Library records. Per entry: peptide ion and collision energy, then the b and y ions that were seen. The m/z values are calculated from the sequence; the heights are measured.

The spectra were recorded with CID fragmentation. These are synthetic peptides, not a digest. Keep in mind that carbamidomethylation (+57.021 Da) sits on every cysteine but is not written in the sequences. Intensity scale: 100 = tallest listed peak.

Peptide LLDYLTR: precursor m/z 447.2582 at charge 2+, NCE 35
780.425 (5)[y6] 667.341 (100)[y5]
618.350 (3)[b5] 552.314 (13)[y4]
505.266 (3)[b4] 390.716 (2)[y6^2]
389.251 (8)[y3] 342.202 (9)[b3]
276.167 (6)[y2] 227.175 (28)[b2]
175.119 (1)[y1]

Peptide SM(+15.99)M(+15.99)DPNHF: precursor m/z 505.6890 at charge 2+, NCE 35
845.292 (2)[b7] 776.303 (49)[y6]
708.233 (5)[b6] 629.268 (17)[y5]
514.241 (36)[y4] 497.137 (100)[b4]
462.173 (12)[y7^2] 423.149 (29)[b7^2]
417.188 (3)[y3] 388.655 (3)[y6^2]
382.110 (7)[b3] 303.145 (8)[y2]
235.075 (20)[b2] 166.086 (1)[y1]

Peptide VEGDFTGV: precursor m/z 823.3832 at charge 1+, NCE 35
724.315 (17)[y7] 706.304 (79)[b7]
649.283 (100)[b6] 595.272 (38)[y6]
548.235 (65)[b5] 538.251 (3)[y5]
423.224 (21)[y4] 401.167 (21)[b4]
286.140 (4)[b3] 276.155 (5)[y3]

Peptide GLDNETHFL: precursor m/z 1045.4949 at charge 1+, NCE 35
914.400 (100)[b8] 875.389 (5)[y7]
767.332 (41)[b7] 760.362 (13)[y6]
646.320 (1)[y5] 630.273 (2)[b6]
529.225 (1)[b5] 517.277 (5)[y4]
416.229 (11)[y3]

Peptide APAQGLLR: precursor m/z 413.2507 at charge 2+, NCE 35
754.457 (2)[y7] 657.404 (32)[y6]
651.382 (3)[b7] 586.367 (14)[y5]
538.298 (1)[b6] 458.309 (29)[y4]
401.287 (5)[y3] 377.732 (100)[y7^2]
368.193 (9)[b4] 329.206 (7)[y6^2]
288.203 (4)[y2] 240.134 (4)[b3]
175.119 (4)[y1] 169.097 (11)[b2]

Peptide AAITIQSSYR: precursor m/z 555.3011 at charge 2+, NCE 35
967.521 (7)[y8] 935.483 (8)[b9]
854.437 (57)[y7] 772.420 (11)[b8]
753.389 (34)[y6] 685.388 (14)[b7]
640.305 (100)[y5] 598.356 (32)[b6]
519.783 (17)[y9^2] 512.246 (60)[y4]
484.264 (45)[y8^2] 470.297 (47)[b5]
427.722 (7)[y7^2] 425.214 (24)[y3]
377.198 (1)[y6^2] 357.213 (23)[b4]
338.182 (20)[y2] 256.166 (11)[b3]
175.119 (6)[y1]

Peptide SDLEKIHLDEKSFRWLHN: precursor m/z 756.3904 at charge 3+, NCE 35
1216.622 (8)[y9] 1180.584 (12)[b10]
1087.580 (4)[y8] 1068.055 (57)[b17^2]
1051.542 (57)[b9] 1033.052 (18)[y16^2]
999.526 (100)[b16^2] 976.510 (33)[y15^2]
959.485 (31)[y7] 942.984 (16)[b15^2]
936.515 (10)[b8] 911.989 (63)[y14^2]
872.453 (10)[y6] 849.944 (20)[b14^2]
847.942 (73)[y13^2] 823.431 (14)[b7]
791.400 (71)[y12^2] 771.894 (4)[b13^2]
725.384 (37)[y5] 722.870 (14)[y11^2]
698.359 (20)[b12^2] 686.372 (27)[b6]
666.328 (27)[y10^2] 654.843 (24)[b11^2]
608.815 (98)[y9^2] 590.796 (6)[b10^2]
573.288 (10)[b5] 569.283 (8)[y4]
544.293 (18)[y8^2] 526.275 (12)[b9^2]
480.246 (2)[y7^2] 445.193 (12)[b4]
412.219 (4)[b7^2] 383.204 (4)[y3]
316.150 (6)[b3] 270.120 (10)[y2]

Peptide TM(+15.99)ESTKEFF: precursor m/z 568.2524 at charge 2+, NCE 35
1034.450 (2)[y8] 970.419 (90)[b8]
887.415 (98)[y7] 823.350 (54)[b7]
758.372 (41)[y6] 694.308 (15)[b6]
671.340 (20)[y5] 517.729 (19)[y8^2]
485.713 (100)[b8^2] 465.165 (11)[b4]
444.211 (4)[y7^2] 442.197 (5)[y3]
412.179 (12)[b7^2] 378.133 (21)[b3]
347.657 (2)[b6^2] 313.155 (32)[y2]
249.090 (34)[b2] 166.086 (16)[y1]

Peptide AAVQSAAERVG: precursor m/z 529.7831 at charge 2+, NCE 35
916.485 (2)[y9] 884.458 (25)[b9]
817.416 (19)[y8] 728.357 (8)[b8]
689.358 (42)[y7] 602.326 (21)[y6]
599.315 (7)[b7] 494.265 (2)[y10^2]
492.267 (89)[b10^2] 460.251 (17)[y4]
458.746 (33)[y9^2] 457.241 (9)[b5]
442.733 (100)[b9^2] 409.212 (13)[y8^2]
370.208 (8)[b4] 331.209 (17)[y3]
301.666 (2)[y6^2] 242.150 (8)[b3]
175.108 (4)[y2]

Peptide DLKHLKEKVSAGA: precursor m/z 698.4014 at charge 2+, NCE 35
1178.689 (3)[b10] 1167.684 (1)[y11]
1091.657 (25)[b9] 1039.589 (74)[y10]
992.589 (17)[b8] 902.531 (54)[y9]
864.494 (12)[b7] 789.446 (59)[y8]
735.451 (17)[b6] 661.352 (42)[y7]
653.878 (75)[b12^2] 640.888 (100)[y12^2]
625.367 (80)[b11^2] 607.356 (52)[b5]
589.848 (34)[b10^2] 584.346 (43)[y11^2]
546.332 (15)[b9^2] 532.309 (30)[y6]
520.298 (75)[y10^2] 496.798 (9)[b8^2]
494.272 (8)[b4] 451.769 (4)[y9^2]
432.751 (2)[b7^2] 404.214 (7)[y5]
395.227 (2)[y8^2] 368.229 (2)[b6^2]
357.213 (5)[b3] 331.179 (1)[y7^2]
305.146 (5)[y4] 266.658 (3)[y6^2]
229.118 (1)[b2] 218.114 (2)[y3]

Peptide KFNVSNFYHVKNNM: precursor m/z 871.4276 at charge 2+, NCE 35
1613.753 (4)[y13] 1478.754 (2)[b12]
1466.685 (7)[y12] 1364.711 (21)[b11]
1352.642 (6)[y11] 1253.573 (32)[y10]
1236.616 (92)[b10] 1166.541 (13)[y9]
1137.548 (42)[b9] 1052.498 (14)[y8]
1000.489 (31)[b8] 905.430 (22)[y7]
837.425 (20)[b7] 807.380 (85)[y13^2]
796.902 (100)[b13^2] 742.366 (48)[y6]
739.881 (29)[b12^2] 733.846 (19)[y12^2]
690.357 (8)[b6] 682.859 (31)[b11^2]
676.824 (5)[y11^2] 627.290 (5)[y10^2]
618.812 (18)[b10^2] 605.308 (29)[y5]
576.314 (5)[b5] 569.277 (18)[b9^2]
526.753 (1)[y8^2] 506.239 (50)[y4]
489.282 (17)[b4] 390.214 (2)[b3]
378.144 (10)[y3] 276.171 (3)[b2]

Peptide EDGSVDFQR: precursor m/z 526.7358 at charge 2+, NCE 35
878.353 (1)[b8] 808.395 (10)[y7]
751.373 (3)[y6] 750.294 (1)[b7]
664.341 (30)[y5] 603.226 (2)[b6]
565.273 (100)[y4] 488.199 (4)[b5]
462.215 (2)[y8^2] 450.246 (31)[y3]
404.701 (5)[y7^2] 389.130 (2)[b4]
376.190 (1)[y6^2] 303.178 (16)[y2]
245.077 (2)[b2] 175.119 (9)[y1]